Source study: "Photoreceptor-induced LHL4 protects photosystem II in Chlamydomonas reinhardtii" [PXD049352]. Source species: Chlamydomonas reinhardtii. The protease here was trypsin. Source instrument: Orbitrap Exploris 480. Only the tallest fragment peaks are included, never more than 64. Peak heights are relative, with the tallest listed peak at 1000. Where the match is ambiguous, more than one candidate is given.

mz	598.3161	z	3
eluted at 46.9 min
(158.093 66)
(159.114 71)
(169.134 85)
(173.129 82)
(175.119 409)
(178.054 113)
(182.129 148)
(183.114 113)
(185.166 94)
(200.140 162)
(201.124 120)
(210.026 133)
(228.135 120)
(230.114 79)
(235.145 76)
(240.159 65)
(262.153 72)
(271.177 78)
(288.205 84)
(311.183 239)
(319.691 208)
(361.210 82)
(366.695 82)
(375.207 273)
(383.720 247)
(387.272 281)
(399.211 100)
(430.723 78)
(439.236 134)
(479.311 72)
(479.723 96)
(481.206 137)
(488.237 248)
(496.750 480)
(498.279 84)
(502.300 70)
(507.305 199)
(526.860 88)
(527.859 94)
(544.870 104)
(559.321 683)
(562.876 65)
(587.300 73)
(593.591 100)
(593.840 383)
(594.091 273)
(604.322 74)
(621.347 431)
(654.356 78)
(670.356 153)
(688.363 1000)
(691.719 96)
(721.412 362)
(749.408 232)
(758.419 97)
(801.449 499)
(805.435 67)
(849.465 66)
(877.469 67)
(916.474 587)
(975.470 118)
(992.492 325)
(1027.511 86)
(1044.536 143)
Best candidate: PGRPVNQQDIEGDVIR - almost certain
Calculated monoisotopic mass: 1791.9228 Da; Matched intensity: 66%; Protein's organism: Chlamydomonas reinhardtii; Neutral mass: 1791.926 Da
Fragment ions: 158.093 y1-NH3, 175.119 y1, 271.177 y2-NH3, 288.205 y2, 311.183 b3, 366.695 b7-NH3^2, 375.207 b7^2, 387.272 y3, 430.723 b8-NH3^2, 439.236 b8^2, 479.311 a5, 488.237 b9-NH3^2, 496.750 b9^2, 502.300 y4, 507.305 b5, 559.321 y5, 604.322 b6-NH3, 621.347 b6, 670.356 y6-H2O, 688.363 y6, 721.412 a7, 749.408 b7, 801.449 y7, 849.465 a8, 877.469 b8, 916.474 y8, 975.470 b9-NH3, 992.492 b9, 1027.511 y9-NH3, 1044.536 y9